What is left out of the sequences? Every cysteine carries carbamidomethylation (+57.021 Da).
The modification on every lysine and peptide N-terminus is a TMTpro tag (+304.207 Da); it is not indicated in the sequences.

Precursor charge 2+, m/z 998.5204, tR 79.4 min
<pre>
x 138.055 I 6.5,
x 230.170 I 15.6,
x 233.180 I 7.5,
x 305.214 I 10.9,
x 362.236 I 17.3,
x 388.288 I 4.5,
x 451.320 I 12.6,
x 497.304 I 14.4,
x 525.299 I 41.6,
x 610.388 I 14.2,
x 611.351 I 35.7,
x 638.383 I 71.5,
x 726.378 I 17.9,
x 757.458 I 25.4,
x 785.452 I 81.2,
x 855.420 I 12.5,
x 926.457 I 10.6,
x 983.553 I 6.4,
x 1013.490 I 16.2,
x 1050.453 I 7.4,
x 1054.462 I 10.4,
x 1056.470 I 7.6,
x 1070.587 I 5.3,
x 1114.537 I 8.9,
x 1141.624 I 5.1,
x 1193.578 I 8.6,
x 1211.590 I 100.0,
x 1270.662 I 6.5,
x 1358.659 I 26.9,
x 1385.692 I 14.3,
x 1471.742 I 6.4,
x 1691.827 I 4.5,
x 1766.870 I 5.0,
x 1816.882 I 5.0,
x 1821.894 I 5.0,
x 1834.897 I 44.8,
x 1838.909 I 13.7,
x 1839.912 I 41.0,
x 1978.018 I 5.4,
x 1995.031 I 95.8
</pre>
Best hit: GYLFPTSAEDCK [firm]
Calculated monoisotopic mass: 1995.0269 Da
Error: -0.3 ppm
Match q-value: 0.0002
Protein: 7-dehydrocholesterol reductase (Dhcr7, Q9Z2Z8)
Protein positions: 195-206
Protein's organism: Rattus norvegicus
Residues whose order the peaks leave open: none
Identified fragments: 305.214 [cleaved tag]; 362.236 [b1]; 451.320 [y1]; 497.304 [a2]; 525.299 [b2]; 610.388 [a3]; 611.351 [y2]; 638.383 [b3]; 726.378 [y3]; 757.458 [a4]; 785.452 [b4]; 855.420 [y4]; 926.457 [y5]; 983.553 [b6]; 1013.490 [y6]; 1070.587 [b7]; 1114.537 [y7]; 1141.624 [b8]; 1193.578 [y8-18]; 1211.590 [y8]; 1270.662 [b9]; 1358.659 [y9]; 1385.692 [b10]; 1471.742 [y10]

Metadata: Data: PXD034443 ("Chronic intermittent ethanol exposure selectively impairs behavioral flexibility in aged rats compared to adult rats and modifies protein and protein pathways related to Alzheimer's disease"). Organism of origin: Rattus norvegicus. Sample details: material: hippocampus; time: young adult (8 weeks old at start); tmt mix: ethanol gavage and water gavage rats; fraction: 7. The digestion used trypsin. Mass spectrometer used: Q Exactive HF.